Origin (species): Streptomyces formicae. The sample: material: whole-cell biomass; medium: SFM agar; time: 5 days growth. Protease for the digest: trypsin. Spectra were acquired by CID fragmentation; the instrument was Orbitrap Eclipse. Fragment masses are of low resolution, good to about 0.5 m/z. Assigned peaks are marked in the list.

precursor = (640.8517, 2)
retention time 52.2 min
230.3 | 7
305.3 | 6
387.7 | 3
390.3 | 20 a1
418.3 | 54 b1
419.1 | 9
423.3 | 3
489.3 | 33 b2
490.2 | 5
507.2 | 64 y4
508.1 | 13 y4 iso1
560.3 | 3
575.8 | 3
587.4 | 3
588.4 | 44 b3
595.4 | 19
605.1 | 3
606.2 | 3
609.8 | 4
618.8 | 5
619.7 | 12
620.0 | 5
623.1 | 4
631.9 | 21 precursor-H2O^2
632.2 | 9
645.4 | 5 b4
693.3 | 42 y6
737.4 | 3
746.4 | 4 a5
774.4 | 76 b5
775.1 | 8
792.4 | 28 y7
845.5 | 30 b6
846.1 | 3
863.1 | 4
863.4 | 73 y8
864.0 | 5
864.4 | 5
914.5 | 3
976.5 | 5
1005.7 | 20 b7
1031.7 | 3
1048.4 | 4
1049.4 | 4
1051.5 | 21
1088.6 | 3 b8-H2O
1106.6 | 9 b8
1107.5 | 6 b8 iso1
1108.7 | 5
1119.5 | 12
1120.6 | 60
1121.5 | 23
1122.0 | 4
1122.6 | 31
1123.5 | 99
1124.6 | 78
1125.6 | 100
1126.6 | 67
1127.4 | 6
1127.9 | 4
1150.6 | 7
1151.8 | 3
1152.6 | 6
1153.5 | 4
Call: [TMTpro]-LAVGEAC[Carbamidomethyl]TR [confident]
Modified residues: a TMTpro tag on the N-terminus and carbamidomethylation on C7 | Formula: C47[13C]7H94N14[15N]2O17S | Theoretical neutral mass: 1279.6879 Da | Error: +0.7 ppm | Cleavages seen: 8 of 8 | From protein: Serine-protein kinase RsbW (KY5_4361, A0A291QCE6) | Protein positions: 41-49 | Organism: Streptomyces formicae | Neutral mass: 1279.689 Da | Residues whose order the peaks leave open: none